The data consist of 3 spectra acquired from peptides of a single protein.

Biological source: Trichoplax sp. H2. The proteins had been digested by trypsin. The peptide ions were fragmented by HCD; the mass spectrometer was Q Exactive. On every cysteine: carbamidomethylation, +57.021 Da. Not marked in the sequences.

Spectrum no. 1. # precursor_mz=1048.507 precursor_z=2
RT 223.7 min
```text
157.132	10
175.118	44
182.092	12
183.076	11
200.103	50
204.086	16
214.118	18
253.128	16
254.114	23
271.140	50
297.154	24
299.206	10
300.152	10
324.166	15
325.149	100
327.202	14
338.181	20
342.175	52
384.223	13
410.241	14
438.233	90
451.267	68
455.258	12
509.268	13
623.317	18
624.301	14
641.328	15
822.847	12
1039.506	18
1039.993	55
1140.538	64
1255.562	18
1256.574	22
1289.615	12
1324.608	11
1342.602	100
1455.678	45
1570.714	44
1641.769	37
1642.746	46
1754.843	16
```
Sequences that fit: {"QAAALADISESCSQNIVYR": "firm, 98%"}
What each peak is: 175.118 [y1+], 338.181 [y2+], 1039.506 [y8+], 1255.562 [y10+], 1342.602 [y11+], 1455.678 [y12+], 1570.714 [y13+], 1641.769 [y14+], 1754.843 [y15+], 200.103 [b2+], 271.140 [b3+], 342.175 [b4+], 455.258 [b5+], 641.328 [b7+], 1324.608 [y11-H2O+], 182.092 [b2-H2O+], 183.076 [b2-NH3+], 253.128 [b3-H2O+], 254.114 [b3-NH3+], 324.166 [b4-H2O+], 325.149 [b4-NH3+], 438.233 [b5-NH3+], 509.268 [b6-NH3+], 623.317 [b7-H2O+], 624.301 [b7-NH3+], 1642.746 [b16-NH3+], 1039.993 [precursor-NH3++], 214.118 [internal-AAA], 300.152 [internal-LAD], 327.202 [internal-NIV], 1256.574 [y10+ 13C]

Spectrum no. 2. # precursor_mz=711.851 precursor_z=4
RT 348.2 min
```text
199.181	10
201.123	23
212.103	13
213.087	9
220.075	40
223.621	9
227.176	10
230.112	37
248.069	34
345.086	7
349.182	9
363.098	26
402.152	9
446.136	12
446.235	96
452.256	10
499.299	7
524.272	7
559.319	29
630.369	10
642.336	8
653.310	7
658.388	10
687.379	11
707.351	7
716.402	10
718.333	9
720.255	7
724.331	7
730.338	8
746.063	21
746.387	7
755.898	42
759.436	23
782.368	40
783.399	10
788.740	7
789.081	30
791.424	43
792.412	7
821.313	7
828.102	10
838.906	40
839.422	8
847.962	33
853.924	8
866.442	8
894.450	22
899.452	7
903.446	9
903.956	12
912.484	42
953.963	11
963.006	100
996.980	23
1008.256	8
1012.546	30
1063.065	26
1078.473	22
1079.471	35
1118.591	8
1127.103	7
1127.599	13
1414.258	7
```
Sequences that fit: {"CSDTQQTVTEIAHDRETLTVLPSSR": "firm, 99%"}
What each peak is: 349.182 [y3+], 446.235 [y4+], 223.621 [y4++], 559.319 [y5+], 658.388 [y6+], 759.436 [y7+], 687.379 [y12++], 755.898 [y13++], 791.424 [y14++], 847.962 [y15++], 912.484 [y16++], 963.006 [y17++], 642.336 [y17+++], 1012.546 [y18++], 1063.065 [y19++], 1127.103 [y20++], 828.102 [y22+++], 866.442 [y23+++], 248.069 [b2+], 363.098 [b3+], 720.255 [b6+], 821.313 [b7+], 1118.591 [y20-NH3++], 345.086 [b3-H2O+], 446.136 [b4-H2O+], 220.075 [a2+], 707.351 [precursor-H2O++++], 201.123 [internal-TV], 212.103 [internal-TQ-H2O], 230.112 [internal-TQ], 1127.599 [y20++ 13C]

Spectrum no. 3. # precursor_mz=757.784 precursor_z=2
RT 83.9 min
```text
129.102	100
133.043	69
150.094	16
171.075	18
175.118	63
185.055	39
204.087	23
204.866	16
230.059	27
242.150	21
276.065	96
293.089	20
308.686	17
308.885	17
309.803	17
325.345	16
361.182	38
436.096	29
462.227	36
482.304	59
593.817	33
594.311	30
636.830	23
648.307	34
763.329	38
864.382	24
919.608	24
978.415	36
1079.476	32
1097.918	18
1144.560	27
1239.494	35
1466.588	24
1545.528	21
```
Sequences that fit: {"CDCTNTDWTGER": "firm, 99%"}
What each peak is: 175.118 [y1+], 361.182 [y3+], 462.227 [y4+], 648.307 [y5+], 763.329 [y6+], 864.382 [y7+], 978.415 [y8+], 1079.476 [y9+], 1239.494 [y10+], 276.065 [b2+], 436.096 [b3+], 133.043 [a1+]

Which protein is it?
Uncharacterized protein (TRIADDRAFT_60571, B3S8K5, Trichoplax adhaerens).

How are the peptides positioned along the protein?
CSDTQQTVTEIAHDRETLTVLPSSR (388-412), QAAALADISESCSQNIVYR (441-459), CDCTNTDWTGER (765-776).

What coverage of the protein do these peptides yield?
Sequence coverage is 5% (56 of 1055 residues).